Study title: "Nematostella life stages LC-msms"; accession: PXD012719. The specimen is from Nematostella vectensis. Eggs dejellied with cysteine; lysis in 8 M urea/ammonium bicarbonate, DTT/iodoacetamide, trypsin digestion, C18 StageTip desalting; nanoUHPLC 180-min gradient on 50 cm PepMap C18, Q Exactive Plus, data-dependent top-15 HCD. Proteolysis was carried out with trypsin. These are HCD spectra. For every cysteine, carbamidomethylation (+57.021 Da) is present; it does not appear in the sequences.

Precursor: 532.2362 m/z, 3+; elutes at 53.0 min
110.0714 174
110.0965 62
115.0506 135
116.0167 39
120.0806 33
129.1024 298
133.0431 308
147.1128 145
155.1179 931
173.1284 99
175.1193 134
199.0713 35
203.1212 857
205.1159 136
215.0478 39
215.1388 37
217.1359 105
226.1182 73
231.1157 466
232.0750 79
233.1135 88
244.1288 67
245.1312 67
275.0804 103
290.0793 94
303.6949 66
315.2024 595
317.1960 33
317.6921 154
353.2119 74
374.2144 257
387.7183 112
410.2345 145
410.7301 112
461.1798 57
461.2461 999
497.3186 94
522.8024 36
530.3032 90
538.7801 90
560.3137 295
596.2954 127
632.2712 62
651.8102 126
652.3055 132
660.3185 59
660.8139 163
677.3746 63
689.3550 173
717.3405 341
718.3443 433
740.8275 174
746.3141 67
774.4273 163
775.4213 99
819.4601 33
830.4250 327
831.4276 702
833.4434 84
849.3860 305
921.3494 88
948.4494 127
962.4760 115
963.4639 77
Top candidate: [Carbamyl]-ACEDKVCEVSGAAR, 0.85; another sequence or form, 0.15
Formula: C61H103N21O25S2 | Theoretical neutral mass: 1593.6875 Da | Precursor mass error: -0.5 ppm | Share of listed intensity explained: 33% | Backbone bonds with an ion: 12 of 13 | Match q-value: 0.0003 | Protein match: Vitellogenin (NEMVEDRAFT_v1g205229, A7S177) | Position in protein: 1398-1411 | Protein's organism: Nematostella vectensis | Observed mass: 1593.687 Da
Peak annotations: 461.25 [y(5)], 133.04 [immonium C(cam)], 849.39 [y(8)], 560.31 [y(6)], 374.21 [y(4)], 740.83 [y(13)^2], 689.36 [y(7)], 660.81 [y(12)^2], 115.05 [b(1)], 175.12 [y(1)], 652.31 [y(12)-17^2], 948.45 [y(9)], 596.30 [y(11)^2], 651.81 [y(12)-18^2], 275.08 [b(2)], 538.78 [y(10)^2], 226.12 [internal-VSG-18], 746.31 [b(6)], 244.13 [internal-VSG], 317.20 [y(3)]